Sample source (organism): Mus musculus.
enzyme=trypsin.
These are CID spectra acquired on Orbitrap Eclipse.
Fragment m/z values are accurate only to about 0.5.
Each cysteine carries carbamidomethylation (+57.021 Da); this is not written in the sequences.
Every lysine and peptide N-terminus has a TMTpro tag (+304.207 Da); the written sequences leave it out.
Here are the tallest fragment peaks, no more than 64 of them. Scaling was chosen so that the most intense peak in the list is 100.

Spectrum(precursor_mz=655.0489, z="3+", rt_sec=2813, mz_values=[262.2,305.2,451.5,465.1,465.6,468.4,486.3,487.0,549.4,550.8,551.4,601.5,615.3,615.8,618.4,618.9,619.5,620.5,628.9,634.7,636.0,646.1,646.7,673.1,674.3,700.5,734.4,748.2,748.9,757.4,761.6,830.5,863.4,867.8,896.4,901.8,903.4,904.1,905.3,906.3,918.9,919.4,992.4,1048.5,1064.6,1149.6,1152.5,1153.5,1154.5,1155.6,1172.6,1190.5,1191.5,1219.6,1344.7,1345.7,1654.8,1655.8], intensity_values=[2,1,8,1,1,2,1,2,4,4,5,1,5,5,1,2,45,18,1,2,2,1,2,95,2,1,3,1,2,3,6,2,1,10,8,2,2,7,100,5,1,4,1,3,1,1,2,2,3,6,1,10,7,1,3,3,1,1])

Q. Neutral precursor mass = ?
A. The m/z less the proton mass (1.00728), all multiplied by 3, is 1962.125 Da.

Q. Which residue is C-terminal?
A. Lysine [K].

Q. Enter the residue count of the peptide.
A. Length: 9 residues.

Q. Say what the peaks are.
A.
| m/z | ion |
|---|---|
| 451.5 | y1 +K |
| 619.5 | y3 +PA |
| 734.4 | y4 +D |
| 550.8 | b4++ |
| 615.3 | b5++ +E |
| 1344.7 | b6 +D |
| 673.1 | b6++ |
| 757.4 | b8++ +PA |
| 620.5 | y3 13C |
| 1345.7 | b6 13C |

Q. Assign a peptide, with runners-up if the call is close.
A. YKAEEDPAK (confidence 0.99)